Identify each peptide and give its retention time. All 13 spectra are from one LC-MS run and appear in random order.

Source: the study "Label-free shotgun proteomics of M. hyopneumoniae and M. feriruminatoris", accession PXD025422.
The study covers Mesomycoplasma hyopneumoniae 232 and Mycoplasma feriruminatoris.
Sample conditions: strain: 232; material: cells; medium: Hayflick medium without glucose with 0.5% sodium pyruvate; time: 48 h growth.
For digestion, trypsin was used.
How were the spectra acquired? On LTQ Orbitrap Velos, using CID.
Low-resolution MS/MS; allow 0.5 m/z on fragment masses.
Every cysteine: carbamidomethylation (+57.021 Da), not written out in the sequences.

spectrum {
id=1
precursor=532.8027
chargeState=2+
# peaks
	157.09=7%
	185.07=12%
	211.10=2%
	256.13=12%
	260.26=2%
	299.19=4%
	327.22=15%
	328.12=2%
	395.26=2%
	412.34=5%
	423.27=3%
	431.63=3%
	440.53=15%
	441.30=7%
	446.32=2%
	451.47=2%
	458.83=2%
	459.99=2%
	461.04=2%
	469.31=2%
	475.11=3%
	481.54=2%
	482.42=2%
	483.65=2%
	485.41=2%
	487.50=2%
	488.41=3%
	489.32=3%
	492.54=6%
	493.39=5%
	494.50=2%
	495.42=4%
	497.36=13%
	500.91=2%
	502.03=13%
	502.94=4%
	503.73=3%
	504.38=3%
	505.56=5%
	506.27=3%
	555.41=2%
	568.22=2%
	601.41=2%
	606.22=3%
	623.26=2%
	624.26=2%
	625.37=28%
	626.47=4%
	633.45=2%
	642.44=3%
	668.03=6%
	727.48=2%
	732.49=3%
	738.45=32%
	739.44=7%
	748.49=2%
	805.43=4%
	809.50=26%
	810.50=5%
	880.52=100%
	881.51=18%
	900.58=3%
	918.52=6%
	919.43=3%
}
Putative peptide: AIAALDSYLK (high, 99%)
Identified fragments: {"157.09": "a2", "185.07": "b2", "256.13": "b3", "260.26": "y2", "299.19": "a4", "327.22": "b4", "412.34": "a5", "423.27": "y3", "497.36": "y9^2+", "625.37": "y5", "626.47": "y5 isotope", "642.44": "b7", "738.45": "y6", "739.44": "y6 isotope", "805.43": "b8", "809.50": "y7", "810.50": "y7 isotope", "880.52": "y8", "881.51": "y8 isotope", "900.58": "b9-H2O", "918.52": "b9", "919.43": "b9 isotope"}
RT (min): 74.2

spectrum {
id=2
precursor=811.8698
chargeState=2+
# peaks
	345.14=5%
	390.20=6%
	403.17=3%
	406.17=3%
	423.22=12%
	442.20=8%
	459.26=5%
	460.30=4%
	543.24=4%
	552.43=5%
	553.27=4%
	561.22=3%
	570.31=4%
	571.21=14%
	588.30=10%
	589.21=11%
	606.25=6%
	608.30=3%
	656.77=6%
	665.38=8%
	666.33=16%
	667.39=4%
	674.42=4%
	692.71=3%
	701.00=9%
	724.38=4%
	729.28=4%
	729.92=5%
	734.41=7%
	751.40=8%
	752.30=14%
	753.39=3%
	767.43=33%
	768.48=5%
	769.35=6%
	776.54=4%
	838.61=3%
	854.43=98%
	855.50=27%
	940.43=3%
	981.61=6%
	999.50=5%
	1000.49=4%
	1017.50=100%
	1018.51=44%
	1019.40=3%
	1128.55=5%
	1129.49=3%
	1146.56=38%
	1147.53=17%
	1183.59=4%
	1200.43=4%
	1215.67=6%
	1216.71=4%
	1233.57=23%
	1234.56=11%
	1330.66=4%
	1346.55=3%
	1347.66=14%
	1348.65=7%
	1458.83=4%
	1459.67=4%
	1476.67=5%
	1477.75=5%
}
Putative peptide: FGANSEYSTNEYIK (high, 99%)
Identified fragments: {"390.20": "b4", "406.17": "y3-NH3", "423.22": "y3", "459.26": "b5-H2O", "552.43": "y4", "588.30": "b6-H2O", "589.21": "b6-NH3", "606.25": "b6", "665.38": "y11-H2O^2+", "666.33": "y5", "667.39": "y5 isotope", "674.42": "y11^2+", "701.00": "y12-H2O^2+", "751.40": "b7-H2O", "752.30": "b7-NH3", "753.39": "b7-NH3 isotope", "767.43": "y6", "768.48": "y6 isotope", "769.35": "b7", "854.43": "y7", "855.50": "y7 isotope", "940.43": "b9-NH3", "999.50": "y8-H2O", "1017.50": "y8", "1018.51": "y8 isotope", "1128.55": "y9-H2O", "1146.56": "y9", "1147.53": "y9 isotope", "1183.59": "b11-NH3", "1200.43": "b11", "1233.57": "y10", "1234.56": "y10 isotope", "1330.66": "y11-NH3", "1346.55": "b12-NH3", "1347.66": "y11", "1348.65": "y11 isotope", "1459.67": "b13-NH3", "1476.67": "b13", "1477.75": "b13 isotope"}
RT (min): 58.2

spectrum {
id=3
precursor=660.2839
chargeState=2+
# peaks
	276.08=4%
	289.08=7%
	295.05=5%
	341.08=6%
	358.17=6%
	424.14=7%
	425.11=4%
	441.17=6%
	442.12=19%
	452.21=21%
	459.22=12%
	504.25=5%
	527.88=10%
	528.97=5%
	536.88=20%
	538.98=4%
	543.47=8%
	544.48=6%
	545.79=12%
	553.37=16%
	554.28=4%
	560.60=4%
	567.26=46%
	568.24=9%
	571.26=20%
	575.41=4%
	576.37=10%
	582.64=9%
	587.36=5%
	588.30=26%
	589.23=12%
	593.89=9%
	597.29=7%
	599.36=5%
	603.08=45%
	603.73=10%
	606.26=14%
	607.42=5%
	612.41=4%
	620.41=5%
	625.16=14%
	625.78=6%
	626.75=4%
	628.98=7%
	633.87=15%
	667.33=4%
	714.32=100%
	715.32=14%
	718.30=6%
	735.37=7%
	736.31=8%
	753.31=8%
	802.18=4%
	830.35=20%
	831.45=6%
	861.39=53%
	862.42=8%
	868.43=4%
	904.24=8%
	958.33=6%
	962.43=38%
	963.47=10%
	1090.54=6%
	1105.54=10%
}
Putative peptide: DNQTFFDYNR (high, 99%)
Identified fragments: {"289.08": "y2", "341.08": "b3-NH3", "358.17": "b3", "441.17": "b4-H2O", "442.12": "b4-NH3", "452.21": "y3", "459.22": "b4", "536.88": "y8-H2O^2+", "545.79": "y8^2+", "567.26": "y4", "568.24": "y4 isotope", "588.30": "b5-H2O", "593.89": "y9-H2O^2+", "603.08": "y9^2+", "606.26": "b5", "607.42": "b5 isotope", "714.32": "y5", "715.32": "y5 isotope", "735.37": "b6-H2O", "736.31": "b6-NH3", "753.31": "b6", "861.39": "y6", "862.42": "y6 isotope", "868.43": "b7", "962.43": "y7", "963.47": "y7 isotope", "1090.54": "y8"}
RT (min): 66.0

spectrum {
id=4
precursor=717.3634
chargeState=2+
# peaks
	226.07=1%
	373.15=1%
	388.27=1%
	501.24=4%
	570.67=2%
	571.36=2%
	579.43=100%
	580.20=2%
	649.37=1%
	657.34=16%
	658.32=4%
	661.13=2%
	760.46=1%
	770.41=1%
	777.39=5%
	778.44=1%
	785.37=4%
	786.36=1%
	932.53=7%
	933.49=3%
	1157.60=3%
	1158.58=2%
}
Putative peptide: LYPQFQPGDNVR (high, 99%)
Identified fragments: {"388.27": "y3", "579.43": "y10^2+", "649.37": "b5", "657.34": "y6", "658.32": "y6 isotope", "661.13": "y11^2+", "777.39": "b6", "778.44": "b6 isotope", "785.37": "y7", "786.36": "y7 isotope", "932.53": "y8", "933.49": "y8 isotope", "1157.60": "y10", "1158.58": "y10 isotope"}
RT (min): 59.6

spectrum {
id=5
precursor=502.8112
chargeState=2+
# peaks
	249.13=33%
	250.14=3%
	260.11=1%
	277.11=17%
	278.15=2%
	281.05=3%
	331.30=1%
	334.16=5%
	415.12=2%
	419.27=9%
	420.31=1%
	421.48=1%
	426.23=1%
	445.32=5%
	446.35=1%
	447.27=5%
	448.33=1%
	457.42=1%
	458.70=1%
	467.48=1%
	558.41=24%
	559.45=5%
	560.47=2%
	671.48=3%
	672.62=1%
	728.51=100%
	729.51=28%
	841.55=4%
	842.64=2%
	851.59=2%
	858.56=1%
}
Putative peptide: YLGILNALK (high, 99%)
Identified fragments: {"249.13": "a2", "277.11": "b2", "331.30": "y3", "334.16": "b3", "419.27": "a4", "445.32": "y4", "446.35": "y4 isotope", "447.27": "b4", "448.33": "b4 isotope", "558.41": "y5", "559.45": "y5 isotope", "671.48": "y6", "672.62": "y6 isotope", "728.51": "y7", "729.51": "y7 isotope", "858.56": "b8"}
RT (min): 87.1

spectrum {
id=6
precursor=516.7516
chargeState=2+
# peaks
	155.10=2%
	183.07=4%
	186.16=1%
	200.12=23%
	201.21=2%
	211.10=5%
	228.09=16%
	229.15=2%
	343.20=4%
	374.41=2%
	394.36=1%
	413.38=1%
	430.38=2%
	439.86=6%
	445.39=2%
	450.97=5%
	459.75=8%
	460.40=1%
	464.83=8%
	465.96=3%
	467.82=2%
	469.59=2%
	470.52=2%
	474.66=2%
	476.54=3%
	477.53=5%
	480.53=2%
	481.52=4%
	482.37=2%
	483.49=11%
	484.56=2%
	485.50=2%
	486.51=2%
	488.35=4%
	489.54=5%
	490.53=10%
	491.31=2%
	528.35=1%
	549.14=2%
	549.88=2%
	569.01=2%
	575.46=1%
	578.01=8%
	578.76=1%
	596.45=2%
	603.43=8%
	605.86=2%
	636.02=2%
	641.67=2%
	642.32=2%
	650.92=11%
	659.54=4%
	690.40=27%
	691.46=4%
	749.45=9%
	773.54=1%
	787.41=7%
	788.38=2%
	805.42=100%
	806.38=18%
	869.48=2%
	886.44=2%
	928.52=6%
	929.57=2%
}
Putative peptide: NLDSDNNIK (high, 99%)
Identified fragments: {"200.12": "a2", "211.10": "b2-NH3", "228.09": "b2", "343.20": "b3", "374.41": "y3", "430.38": "b4", "459.75": "y8^2+", "488.35": "y4", "603.43": "y5", "690.40": "y6", "691.46": "y6 isotope", "787.41": "y7-H2O", "805.42": "y7", "806.38": "y7 isotope", "886.44": "b8"}
RT (min): 26.5

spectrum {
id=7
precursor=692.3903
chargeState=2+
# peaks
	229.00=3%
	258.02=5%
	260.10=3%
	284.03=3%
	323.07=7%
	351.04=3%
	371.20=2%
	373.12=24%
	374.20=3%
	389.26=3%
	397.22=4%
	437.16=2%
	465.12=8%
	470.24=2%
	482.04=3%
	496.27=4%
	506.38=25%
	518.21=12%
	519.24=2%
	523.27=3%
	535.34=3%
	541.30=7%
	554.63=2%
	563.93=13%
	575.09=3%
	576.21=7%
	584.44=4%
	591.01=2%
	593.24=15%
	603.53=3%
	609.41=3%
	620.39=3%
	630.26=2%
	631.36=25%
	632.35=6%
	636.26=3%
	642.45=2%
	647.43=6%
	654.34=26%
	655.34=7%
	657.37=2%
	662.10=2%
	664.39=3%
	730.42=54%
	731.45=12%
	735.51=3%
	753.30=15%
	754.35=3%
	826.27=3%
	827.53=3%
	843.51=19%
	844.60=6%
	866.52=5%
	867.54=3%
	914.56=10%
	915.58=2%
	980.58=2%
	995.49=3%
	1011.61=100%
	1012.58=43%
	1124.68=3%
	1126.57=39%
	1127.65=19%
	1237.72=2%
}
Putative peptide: SGIDPAIVLEELK (high, 99%)
Identified fragments: {"258.02": "b3", "260.10": "y2", "371.20": "y3-H2O", "373.12": "b4", "374.20": "b4 isotope", "389.26": "y3", "470.24": "b5", "506.38": "y9^2+", "518.21": "y4", "519.24": "y4 isotope", "523.27": "b6-H2O", "541.30": "b6", "563.93": "y10^2+", "620.39": "y11^2+", "631.36": "y5", "632.35": "y5 isotope", "636.26": "b7-H2O", "654.34": "b7", "655.34": "b7 isotope", "730.42": "y6", "731.45": "y6 isotope", "735.51": "b8-H2O", "753.30": "b8", "754.35": "b8 isotope", "843.51": "y7", "844.60": "y7 isotope", "866.52": "b9", "867.54": "b9 isotope", "914.56": "y8", "915.58": "y8 isotope", "995.49": "b10", "1011.61": "y9", "1012.58": "y9 isotope", "1124.68": "b11", "1126.57": "y10", "1127.65": "y10 isotope", "1237.72": "b12"}
RT (min): 99.6

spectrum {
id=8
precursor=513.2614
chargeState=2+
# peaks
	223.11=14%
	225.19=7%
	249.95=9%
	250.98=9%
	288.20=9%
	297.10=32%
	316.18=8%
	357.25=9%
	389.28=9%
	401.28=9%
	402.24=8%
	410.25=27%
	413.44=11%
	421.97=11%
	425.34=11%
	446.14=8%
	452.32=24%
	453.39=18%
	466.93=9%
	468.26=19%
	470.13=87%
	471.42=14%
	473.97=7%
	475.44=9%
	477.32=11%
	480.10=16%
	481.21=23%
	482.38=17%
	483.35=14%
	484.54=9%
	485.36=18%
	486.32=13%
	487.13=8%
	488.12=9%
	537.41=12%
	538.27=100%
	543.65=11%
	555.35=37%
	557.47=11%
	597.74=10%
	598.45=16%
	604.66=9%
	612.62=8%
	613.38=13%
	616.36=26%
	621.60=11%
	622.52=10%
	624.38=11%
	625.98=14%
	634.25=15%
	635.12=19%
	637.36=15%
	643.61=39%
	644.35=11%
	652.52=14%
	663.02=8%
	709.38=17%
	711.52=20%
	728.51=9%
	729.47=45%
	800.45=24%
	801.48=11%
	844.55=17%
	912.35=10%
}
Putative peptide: STVTVGAIDY (high, 99%)
Identified fragments: {"288.20": "b3", "297.10": "y2", "389.28": "b4", "410.25": "y3", "481.21": "y4", "538.27": "y5", "616.36": "b7", "637.36": "y6", "729.47": "b8", "844.55": "b9"}
RT (min): 69.0

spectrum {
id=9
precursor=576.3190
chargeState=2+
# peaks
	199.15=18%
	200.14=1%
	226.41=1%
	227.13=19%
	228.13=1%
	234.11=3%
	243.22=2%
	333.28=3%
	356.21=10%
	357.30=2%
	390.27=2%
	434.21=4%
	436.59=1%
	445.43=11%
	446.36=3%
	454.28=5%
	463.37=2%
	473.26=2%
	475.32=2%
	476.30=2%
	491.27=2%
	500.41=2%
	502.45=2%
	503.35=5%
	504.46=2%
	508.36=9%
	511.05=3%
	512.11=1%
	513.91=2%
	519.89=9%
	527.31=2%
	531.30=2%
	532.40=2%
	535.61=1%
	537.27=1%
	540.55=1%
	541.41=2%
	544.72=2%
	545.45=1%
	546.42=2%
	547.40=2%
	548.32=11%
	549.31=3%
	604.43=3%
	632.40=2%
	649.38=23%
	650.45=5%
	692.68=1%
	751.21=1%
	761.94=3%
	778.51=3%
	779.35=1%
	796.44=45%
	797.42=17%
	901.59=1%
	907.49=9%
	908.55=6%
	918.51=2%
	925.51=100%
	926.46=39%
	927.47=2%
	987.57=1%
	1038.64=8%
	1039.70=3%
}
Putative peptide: ILEFTNTVSK (high, 99%)
Identified fragments: {"199.15": "a2", "227.13": "b2", "234.11": "y2", "333.28": "y3", "356.21": "b3", "357.30": "b3 isotope", "434.21": "y4", "454.28": "y8-H2O^2+", "475.32": "a4", "503.35": "b4", "519.89": "y9^2+", "531.30": "y5-NH3", "548.32": "y5", "549.31": "y5 isotope", "604.43": "b5", "649.38": "y6", "650.45": "y6 isotope", "778.51": "y7-H2O", "779.35": "y7-H2O isotope", "796.44": "y7", "797.42": "y7 isotope", "907.49": "y8-H2O", "918.51": "b8", "925.51": "y8", "926.46": "y8 isotope", "1038.64": "y9", "1039.70": "y9 isotope"}
RT (min): 60.2

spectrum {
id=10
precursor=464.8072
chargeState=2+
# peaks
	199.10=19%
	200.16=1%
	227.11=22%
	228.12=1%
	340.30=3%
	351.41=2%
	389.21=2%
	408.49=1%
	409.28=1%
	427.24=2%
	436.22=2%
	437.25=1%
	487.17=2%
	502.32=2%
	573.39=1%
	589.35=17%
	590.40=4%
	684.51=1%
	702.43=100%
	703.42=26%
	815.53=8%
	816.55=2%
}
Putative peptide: ILLSIIEK (high, 99%)
Identified fragments: {"199.10": "a2", "227.11": "b2", "340.30": "b3", "389.21": "y3", "427.24": "b4", "589.35": "y5", "590.40": "y5 isotope", "702.43": "y6", "703.42": "y6 isotope", "815.53": "y7", "816.55": "y7 isotope"}
RT (min): 76.7

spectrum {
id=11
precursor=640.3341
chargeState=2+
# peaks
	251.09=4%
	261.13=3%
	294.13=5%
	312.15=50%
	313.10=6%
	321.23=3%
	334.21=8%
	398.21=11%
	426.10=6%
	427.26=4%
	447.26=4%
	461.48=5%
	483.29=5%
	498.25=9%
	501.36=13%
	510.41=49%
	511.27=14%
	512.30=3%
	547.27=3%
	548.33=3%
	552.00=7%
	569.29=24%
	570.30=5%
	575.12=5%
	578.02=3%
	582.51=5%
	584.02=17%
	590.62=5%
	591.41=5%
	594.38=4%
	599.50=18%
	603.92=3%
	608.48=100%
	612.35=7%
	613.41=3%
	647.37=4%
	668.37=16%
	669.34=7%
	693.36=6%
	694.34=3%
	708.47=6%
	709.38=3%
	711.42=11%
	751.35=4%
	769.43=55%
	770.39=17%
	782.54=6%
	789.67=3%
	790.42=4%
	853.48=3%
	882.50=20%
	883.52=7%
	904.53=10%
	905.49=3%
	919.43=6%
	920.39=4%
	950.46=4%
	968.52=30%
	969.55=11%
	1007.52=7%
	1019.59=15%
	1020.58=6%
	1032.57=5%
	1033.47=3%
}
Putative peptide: IM[+15.9949]HLTVAADHR (high, 99%)
Identified fragments: {"261.13": "b2", "312.15": "y2", "398.21": "b3", "483.29": "a4", "498.25": "y4", "501.36": "y9-H2O^2+", "510.41": "y9^2+", "511.27": "b4", "512.30": "b4 isotope", "569.29": "y5", "570.30": "y5 isotope", "584.02": "y10^2+", "594.38": "b5-H2O", "612.35": "b5", "613.41": "b5 isotope", "668.37": "y6", "669.34": "y6 isotope", "693.36": "b6-H2O", "694.34": "b6-H2O isotope", "711.42": "b6", "751.35": "y7-H2O", "769.43": "y7", "770.39": "y7 isotope", "782.54": "b7", "853.48": "b8", "882.50": "y8", "883.52": "y8 isotope", "950.46": "b9-H2O", "968.52": "b9", "969.55": "b9 isotope", "1019.59": "y9", "1020.58": "y9 isotope"}
RT (min): 28.5

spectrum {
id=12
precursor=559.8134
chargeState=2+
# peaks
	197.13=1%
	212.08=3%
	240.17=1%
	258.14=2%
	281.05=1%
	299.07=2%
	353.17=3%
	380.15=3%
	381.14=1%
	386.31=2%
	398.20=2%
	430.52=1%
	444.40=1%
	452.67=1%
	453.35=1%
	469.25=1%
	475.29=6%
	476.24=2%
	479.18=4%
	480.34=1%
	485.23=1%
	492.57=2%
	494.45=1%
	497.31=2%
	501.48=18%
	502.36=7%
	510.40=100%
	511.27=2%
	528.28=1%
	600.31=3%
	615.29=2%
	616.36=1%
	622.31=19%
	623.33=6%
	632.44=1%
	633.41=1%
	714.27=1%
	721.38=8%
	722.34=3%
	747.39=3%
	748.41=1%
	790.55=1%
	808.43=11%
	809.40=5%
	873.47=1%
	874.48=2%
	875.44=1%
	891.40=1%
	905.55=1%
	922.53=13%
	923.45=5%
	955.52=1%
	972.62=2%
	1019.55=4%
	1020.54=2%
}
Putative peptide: VPNSVFSLQK (high, 99%)
Identified fragments: {"380.15": "b4-H2O", "398.20": "b4", "475.29": "y4", "476.24": "y4 isotope", "479.18": "b5-H2O", "497.31": "b5", "501.48": "y9-H2O^2+", "510.40": "y9^2+", "622.31": "y5", "623.33": "y5 isotope", "721.38": "y6", "722.34": "y6 isotope", "808.43": "y7", "809.40": "y7 isotope", "922.53": "y8", "923.45": "y8 isotope", "972.62": "b9", "1019.55": "y9", "1020.54": "y9 isotope"}
RT (min): 61.9

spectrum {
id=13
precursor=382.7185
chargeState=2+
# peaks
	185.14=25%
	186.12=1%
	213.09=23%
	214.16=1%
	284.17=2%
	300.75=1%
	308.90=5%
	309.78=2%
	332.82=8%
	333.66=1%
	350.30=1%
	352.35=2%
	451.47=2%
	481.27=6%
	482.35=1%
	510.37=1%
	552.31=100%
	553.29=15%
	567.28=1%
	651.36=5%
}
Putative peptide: IVAGYNK (high, 98%)
Identified fragments: {"185.14": "a2", "213.09": "b2", "284.17": "b3", "481.27": "y4", "482.35": "y4 isotope", "552.31": "y5", "553.29": "y5 isotope", "651.36": "y6"}
RT (min): 23.9